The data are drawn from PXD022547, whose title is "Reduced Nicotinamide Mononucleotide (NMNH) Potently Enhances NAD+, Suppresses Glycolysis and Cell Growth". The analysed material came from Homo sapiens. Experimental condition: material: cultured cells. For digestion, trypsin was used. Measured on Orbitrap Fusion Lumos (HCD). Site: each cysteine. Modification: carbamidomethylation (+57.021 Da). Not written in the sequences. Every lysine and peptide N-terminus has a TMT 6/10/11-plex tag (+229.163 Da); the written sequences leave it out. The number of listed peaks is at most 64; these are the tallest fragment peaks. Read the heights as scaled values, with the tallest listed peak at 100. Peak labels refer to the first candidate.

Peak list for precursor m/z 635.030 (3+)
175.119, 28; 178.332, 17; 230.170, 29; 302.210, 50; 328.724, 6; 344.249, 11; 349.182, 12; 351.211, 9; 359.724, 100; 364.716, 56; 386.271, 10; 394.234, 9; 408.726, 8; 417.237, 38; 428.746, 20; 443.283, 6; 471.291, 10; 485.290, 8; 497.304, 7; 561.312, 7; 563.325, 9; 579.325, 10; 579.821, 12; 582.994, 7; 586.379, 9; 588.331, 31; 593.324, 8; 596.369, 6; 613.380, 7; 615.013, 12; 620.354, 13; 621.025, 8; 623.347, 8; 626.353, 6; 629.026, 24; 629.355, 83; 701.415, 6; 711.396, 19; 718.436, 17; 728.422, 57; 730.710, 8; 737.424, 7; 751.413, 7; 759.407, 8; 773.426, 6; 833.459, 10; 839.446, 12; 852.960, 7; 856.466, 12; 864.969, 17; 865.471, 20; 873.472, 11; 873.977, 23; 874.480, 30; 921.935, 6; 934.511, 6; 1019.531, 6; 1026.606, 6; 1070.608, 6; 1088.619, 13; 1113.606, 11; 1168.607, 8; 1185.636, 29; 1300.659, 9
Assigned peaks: y1 at 175.119 | y3++ at 302.210 | y4 at 718.436 | y4++ at 359.724 | y5 at 833.459 | y5++ at 417.237 | y6 at 934.511 | y8++ at 588.331 | y11++ at 759.407 | b1 at 386.271 | b4 at 728.422 | b4++ at 364.716 | b5++ at 428.746 | b6++ at 485.290 | b7 at 1070.608 | b8 at 1185.636 | b8++ at 593.324 | b9 at 1300.659 | b11++ at 864.969 | y3-NH3 at 586.379 | y4-NH3 at 701.415 | y4-NH3++ at 351.211 | y5-NH3++ at 408.726 | y8-H2O++ at 579.325 | y8-NH3++ at 579.821 | b2-NH3 at 497.304 | b3-NH3 at 596.369 | b4-NH3 at 711.396 | b5-NH3 at 839.446 | b8-NH3 at 1168.607 | b11-NH3++ at 856.466 | prec-H2O+++ at 629.026 | prec-NH3+++ at 629.355 | cleaved tag at 230.170 | b11++ iso1 at 865.471
Match: RQVDQLTN[+0.9840]DKAR
Est. probability: 99%
Competing matches: nothing close
Modified residues: deamidation on N8
Molecular formula: C74[13C]8H141N23[15N]2O26
Monoisotopic mass: 1902.0689 Da
Share of listed intensity explained: 73%
From protein: Vimentin (VIM, P08670)
Location: 159-170
Taxon: Homo sapiens